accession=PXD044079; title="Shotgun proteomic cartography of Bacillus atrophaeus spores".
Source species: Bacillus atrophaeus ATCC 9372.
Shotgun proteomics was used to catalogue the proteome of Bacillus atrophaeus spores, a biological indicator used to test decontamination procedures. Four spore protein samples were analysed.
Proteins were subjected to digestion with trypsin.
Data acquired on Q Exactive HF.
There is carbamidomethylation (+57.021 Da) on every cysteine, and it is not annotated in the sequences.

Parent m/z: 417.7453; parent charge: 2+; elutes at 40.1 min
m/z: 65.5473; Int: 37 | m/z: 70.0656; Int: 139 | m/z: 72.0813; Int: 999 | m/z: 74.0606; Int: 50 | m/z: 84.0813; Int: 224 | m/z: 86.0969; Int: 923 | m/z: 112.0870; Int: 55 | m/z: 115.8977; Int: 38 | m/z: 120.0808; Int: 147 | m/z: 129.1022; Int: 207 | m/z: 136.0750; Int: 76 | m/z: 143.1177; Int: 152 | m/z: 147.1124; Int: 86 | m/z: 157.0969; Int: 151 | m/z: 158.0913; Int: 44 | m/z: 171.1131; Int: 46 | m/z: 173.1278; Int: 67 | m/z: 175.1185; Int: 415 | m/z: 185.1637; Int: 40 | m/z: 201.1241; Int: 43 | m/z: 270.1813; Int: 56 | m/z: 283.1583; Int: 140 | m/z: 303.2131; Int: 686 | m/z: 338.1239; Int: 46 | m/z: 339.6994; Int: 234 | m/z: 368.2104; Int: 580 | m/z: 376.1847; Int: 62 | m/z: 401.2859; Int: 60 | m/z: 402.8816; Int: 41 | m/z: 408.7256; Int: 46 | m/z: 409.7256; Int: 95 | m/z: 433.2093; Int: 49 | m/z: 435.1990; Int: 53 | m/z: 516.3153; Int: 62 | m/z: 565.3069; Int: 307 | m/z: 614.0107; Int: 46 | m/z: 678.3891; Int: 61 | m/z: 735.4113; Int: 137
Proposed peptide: VGLFDKR
Confidence: near certain, 99%
Modifications: none; Theoretical neutral mass: 833.4759 Da; Error: +0.1 ppm; Bond coverage: 5 of 6; Organism: Bacillus atrophaeus; Neutral mass: 833.476 Da
Peak labels:
m/z: 65.5473; Int: 37 [?] | m/z: 70.0656; Int: 139 [?] | m/z: 72.0813; Int: 999 [imm. V] | m/z: 74.0606; Int: 50 [?] | m/z: 84.0813; Int: 224 [imm. K-NH3] | m/z: 86.0969; Int: 923 [imm. L/I] | m/z: 112.0870; Int: 55 [imm. R-NH3] | m/z: 115.8977; Int: 38 [?] | m/z: 120.0808; Int: 147 [imm. F] | m/z: 129.1022; Int: 207 [a2] | m/z: 136.0750; Int: 76 [?] | m/z: 143.1177; Int: 152 [int GL-CO] | m/z: 147.1124; Int: 86 [?] | m/z: 157.0969; Int: 151 [b2] | m/z: 158.0913; Int: 44 [y1-NH3] | m/z: 171.1131; Int: 46 [int GL] | m/z: 173.1278; Int: 67 [?] | m/z: 175.1185; Int: 415 [y1] | m/z: 185.1637; Int: 40 [?] | m/z: 201.1241; Int: 43 [?] | m/z: 270.1813; Int: 56 [b3] | m/z: 283.1583; Int: 140 [y4^2+] | m/z: 303.2131; Int: 686 [y2] | m/z: 338.1239; Int: 46 [?] | m/z: 339.6994; Int: 234 [y5^2+] | m/z: 368.2104; Int: 580 [y6^2+] | m/z: 376.1847; Int: 62 [int LFD] | m/z: 401.2859; Int: 60 [?] | m/z: 402.8816; Int: 41 [?] | m/z: 408.7256; Int: 46 [?] | m/z: 409.7256; Int: 95 [?] | m/z: 433.2093; Int: 49 [int GLFD] | m/z: 435.1990; Int: 53 [?] | m/z: 516.3153; Int: 62 [?] | m/z: 565.3069; Int: 307 [y4] | m/z: 614.0107; Int: 46 [?] | m/z: 678.3891; Int: 61 [y5] | m/z: 735.4113; Int: 137 [y6]